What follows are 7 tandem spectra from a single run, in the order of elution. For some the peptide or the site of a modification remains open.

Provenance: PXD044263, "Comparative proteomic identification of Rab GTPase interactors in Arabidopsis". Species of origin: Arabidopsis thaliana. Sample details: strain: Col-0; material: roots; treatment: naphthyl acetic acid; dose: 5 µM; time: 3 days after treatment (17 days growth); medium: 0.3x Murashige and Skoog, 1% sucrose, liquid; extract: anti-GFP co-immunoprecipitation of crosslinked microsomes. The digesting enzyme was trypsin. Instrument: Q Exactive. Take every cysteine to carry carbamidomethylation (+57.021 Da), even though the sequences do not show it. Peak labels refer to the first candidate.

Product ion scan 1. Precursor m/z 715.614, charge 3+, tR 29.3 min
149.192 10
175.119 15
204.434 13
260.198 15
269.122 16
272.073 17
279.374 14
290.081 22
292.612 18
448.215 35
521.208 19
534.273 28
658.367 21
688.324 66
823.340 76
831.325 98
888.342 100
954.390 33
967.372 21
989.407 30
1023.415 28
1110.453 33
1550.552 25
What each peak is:
260.20 y2
290.08 int(EC)
534.27 y4
823.34 y6
831.33 b9
888.34 b10
1023.42 y8
1110.45 y9
Likeliest peptide: GSDRDGGADGM[Oxidation]SAECECNIK (fairly high)
Backbone bonds with an ion: 7 of 19; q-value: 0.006

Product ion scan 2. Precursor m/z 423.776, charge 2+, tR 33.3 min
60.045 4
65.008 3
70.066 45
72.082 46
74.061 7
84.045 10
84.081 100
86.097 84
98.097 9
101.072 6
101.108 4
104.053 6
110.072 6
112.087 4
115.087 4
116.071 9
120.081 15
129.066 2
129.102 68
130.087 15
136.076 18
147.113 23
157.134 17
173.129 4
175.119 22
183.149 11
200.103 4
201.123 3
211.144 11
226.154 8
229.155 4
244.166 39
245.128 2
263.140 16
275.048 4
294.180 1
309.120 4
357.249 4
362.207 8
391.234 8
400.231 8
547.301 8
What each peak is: none
Likeliest peptide: no peptide assigned

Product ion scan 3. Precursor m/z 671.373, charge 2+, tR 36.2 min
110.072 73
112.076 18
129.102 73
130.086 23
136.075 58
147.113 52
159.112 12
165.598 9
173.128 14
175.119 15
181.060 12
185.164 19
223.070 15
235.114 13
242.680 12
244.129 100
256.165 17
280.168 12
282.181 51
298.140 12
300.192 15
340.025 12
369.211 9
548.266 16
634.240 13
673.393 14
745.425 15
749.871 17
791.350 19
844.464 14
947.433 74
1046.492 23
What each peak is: none
Likeliest peptide: unknown

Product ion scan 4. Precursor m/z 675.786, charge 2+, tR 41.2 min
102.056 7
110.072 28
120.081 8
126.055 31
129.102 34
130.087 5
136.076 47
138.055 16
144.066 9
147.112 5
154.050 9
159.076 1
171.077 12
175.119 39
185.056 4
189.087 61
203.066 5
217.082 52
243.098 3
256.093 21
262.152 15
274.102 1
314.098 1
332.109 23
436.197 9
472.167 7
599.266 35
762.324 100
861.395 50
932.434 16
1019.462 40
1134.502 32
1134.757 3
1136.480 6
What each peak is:
102.06 immonium E
136.08 immonium Y
159.08 int(TG)
175.12 y1
189.09 a2
217.08 b2
256.09 int(DTG-H2O)
262.15 y2
274.10 int(DTG)
314.10 b3-H2O
332.11 b3
472.17 b5-H2O
861.40 y6
1019.46 y8
Likeliest peptide: SEDTGIYYCSR (medium)

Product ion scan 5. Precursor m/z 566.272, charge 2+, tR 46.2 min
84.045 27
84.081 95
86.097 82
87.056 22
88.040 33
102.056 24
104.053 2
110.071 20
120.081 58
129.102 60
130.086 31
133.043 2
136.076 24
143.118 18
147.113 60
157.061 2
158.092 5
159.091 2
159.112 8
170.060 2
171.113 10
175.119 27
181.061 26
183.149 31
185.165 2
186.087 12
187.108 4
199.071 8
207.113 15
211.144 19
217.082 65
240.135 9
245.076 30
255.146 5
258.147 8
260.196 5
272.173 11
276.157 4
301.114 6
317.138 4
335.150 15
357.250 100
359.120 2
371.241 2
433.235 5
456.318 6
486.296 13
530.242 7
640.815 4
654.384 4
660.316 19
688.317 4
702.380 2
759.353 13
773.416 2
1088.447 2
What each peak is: none
Likeliest peptide: no peptide assigned

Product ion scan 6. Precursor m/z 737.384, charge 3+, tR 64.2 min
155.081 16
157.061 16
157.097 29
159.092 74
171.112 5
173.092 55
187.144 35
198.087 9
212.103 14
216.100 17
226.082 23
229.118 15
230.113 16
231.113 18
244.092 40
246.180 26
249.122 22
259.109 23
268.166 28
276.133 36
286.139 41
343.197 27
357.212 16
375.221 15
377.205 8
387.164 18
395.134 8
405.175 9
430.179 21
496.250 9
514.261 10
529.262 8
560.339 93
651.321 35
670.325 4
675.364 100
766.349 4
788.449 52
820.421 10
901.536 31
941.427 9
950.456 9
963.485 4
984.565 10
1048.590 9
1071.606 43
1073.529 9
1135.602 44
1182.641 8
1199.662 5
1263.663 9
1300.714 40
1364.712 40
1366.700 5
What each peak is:
155.08 b2-H2O
157.10 int(GV)
171.11 int(IG)
173.09 b2
198.09 int(QS-H2O)
212.10 int(QT-H2O)
216.10 int(QS)
229.12 int(VE)
230.11 int(QT)
246.18 y2
268.17 b3-H2O
276.13 int(FQ)
286.14 int(GVE)
343.20 b4
357.21 y3-H2O
375.22 y3
387.16 int(EFQ-H2O)
405.18 int(EFQ)
560.34 y5
675.36 y6
788.45 y7
820.42 y14^2+
901.54 y8
984.57 y9-CH4SO
1071.61 y10-CH4SO
1135.60 y10
1199.66 y11-CH4SO
1263.66 y11
1300.71 y12-CH4SO
1364.71 y12
Likeliest peptide: ATIGVEFQTQSM[Oxidation]LIDGKEVK (high)
Backbone bonds with an ion: 12 of 19; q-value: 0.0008

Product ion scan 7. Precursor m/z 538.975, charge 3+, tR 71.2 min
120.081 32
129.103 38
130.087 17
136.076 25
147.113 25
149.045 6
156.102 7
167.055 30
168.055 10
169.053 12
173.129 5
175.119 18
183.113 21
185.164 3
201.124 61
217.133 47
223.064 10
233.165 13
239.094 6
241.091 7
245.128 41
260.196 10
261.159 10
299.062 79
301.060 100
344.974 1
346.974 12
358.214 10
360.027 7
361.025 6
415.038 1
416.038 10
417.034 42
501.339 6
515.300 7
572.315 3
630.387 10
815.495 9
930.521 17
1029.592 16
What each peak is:
120.08 immonium F
129.10 y1-H2O
130.09 y1-NH3
147.11 y1
201.12 a2
260.20 y2
358.21 int(PFI)
501.34 y5
515.30 y10^2+
630.39 y6
815.50 y8
930.52 y9
1029.59 y10
Likeliest peptide: EVPFIVDGKEAGLLK (high)
Backbone bonds with an ion: 7 of 14; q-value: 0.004